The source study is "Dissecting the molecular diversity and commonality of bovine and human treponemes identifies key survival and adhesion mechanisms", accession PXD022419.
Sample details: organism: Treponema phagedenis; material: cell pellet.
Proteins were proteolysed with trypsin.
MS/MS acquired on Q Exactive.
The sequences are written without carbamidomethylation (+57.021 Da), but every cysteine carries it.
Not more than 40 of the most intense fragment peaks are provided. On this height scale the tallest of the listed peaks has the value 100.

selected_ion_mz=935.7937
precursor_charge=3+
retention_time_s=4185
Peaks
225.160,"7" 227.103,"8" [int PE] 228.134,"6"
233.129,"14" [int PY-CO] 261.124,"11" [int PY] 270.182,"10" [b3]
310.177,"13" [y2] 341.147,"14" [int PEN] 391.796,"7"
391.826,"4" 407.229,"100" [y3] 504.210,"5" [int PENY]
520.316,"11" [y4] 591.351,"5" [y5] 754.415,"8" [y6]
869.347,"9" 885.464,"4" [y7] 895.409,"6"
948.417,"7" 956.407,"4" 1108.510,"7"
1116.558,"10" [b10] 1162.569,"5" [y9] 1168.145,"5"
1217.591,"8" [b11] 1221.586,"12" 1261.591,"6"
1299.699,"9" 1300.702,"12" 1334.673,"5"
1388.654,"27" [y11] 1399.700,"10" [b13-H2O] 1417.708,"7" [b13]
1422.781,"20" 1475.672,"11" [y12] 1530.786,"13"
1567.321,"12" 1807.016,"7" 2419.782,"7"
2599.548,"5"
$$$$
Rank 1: VAVFDTAFHQTLSPENYMYAIPYK
Match confidence: 99%
Modified residues: none; Formula: C132H189N29O37S; Precursor mass error: +2.6 ppm; Share of listed intensity explained: 62%; Measured neutral mass: 2804.359 Da